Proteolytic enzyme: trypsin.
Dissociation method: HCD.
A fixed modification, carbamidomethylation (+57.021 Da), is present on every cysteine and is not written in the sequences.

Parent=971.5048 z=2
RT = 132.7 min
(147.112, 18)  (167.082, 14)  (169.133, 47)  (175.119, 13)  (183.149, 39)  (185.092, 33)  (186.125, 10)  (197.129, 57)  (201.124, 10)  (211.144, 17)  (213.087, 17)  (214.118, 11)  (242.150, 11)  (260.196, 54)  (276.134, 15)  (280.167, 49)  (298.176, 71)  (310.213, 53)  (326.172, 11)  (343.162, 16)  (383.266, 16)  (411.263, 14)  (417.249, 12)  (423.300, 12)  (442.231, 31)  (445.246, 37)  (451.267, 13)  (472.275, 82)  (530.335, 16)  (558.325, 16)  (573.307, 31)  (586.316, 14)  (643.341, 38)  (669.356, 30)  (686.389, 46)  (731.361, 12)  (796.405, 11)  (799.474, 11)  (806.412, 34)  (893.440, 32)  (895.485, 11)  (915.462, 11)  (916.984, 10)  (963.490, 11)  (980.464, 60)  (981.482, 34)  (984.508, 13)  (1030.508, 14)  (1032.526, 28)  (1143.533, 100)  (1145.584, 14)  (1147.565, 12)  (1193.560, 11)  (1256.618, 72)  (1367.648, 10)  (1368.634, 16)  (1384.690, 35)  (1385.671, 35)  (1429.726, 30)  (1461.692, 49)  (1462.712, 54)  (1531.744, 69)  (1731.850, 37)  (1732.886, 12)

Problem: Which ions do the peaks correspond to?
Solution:
mz,ion
147.112,y1 +K
260.196,y2 +L
472.275,y4 +PD
586.316,y5 +N
643.341,y6 +G
806.412,y7 +Y
893.440,y8 +S
980.464,y9 +S
1143.533,y10 +Y
1256.618,y11 +L
1384.690,y12 +Q
1531.744,y13 +F
1731.850,y15 +SL
211.144,b2 +IP
298.176,b3 +S
411.263,b4 +L
558.325,b5 +F
686.389,b6 +Q
799.474,b7 +L
1367.648,y12-NH3
280.167,b3-H2O
669.356,b6-NH3
1032.526,b9-NH3
183.149,a2
383.266,a4
530.335,a5
167.082,internal PS-H2O
185.092,internal PS
201.124,internal SL
213.087,internal PD
242.150,internal QL
276.134,internal FQ
326.172,internal PDL
445.246,internal PSLF
573.307,internal PSLFQ

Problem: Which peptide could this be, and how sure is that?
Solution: IPSLFQLYSSYGNPDLK (confidence 0.99)